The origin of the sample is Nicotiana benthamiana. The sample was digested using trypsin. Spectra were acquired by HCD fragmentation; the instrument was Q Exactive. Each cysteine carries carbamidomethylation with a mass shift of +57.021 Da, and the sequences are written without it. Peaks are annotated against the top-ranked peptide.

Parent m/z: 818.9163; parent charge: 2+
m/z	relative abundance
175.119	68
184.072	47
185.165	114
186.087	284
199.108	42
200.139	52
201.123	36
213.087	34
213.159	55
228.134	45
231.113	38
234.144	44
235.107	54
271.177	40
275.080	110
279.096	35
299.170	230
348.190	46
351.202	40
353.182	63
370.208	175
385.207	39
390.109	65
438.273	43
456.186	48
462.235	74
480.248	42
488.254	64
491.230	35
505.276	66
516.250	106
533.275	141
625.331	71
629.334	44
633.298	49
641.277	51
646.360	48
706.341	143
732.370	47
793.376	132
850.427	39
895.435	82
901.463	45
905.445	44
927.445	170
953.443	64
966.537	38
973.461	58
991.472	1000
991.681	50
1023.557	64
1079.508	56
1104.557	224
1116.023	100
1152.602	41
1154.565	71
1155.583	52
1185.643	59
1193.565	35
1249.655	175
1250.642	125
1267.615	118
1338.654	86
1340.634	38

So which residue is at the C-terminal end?
Lysine (K)

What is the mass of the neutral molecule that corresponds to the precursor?
Neutral mass: 1635.818 Da; formula: (m/z − 1.00728) × 2.

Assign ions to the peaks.
* 351.202 = y(3) +GFK
* 480.248 = y(4) +E
* 706.341 = y(6) +PE
* 793.376 = y(7) +S
* 991.472 = y(9) +PT
* 1104.557 = y(10) +I
* 1267.615 = y(11) +Y
* 1338.654 = y(12) +A
* 186.087 = b(2) +AN
* 299.170 = b(3) +I
* 370.208 = b(4) +A
* 533.275 = b(5) +Y
* 646.360 = b(6) +I
* 462.235 = y(4)-H2O
* 973.461 = y(9)-H2O
* 353.182 = b(4)-NH3
* 516.250 = b(5)-NH3
* 629.334 = b(6)-NH3
* 271.177 = a(3)
* 505.276 = a(5)
* 199.108 = int. PT
* 200.139 = int. NI-CO
* 228.134 = int. NI
* 235.107 = int. AY
* 348.190 = int. IAY
* 641.277 = int. PTSPEE

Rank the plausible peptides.
ANIAYIPTSPEEGFK
Conf.: 99%
Likely also present: NCDPEGPLM[+15.9949]LYVSK, 2+, precursor 819.88. Ions: y(2) 234.144, b(2) 275.080, b(3) 390.109, y(8) 966.537, y(9) 1023.557, y(10) 1152.602, y(11) 1249.655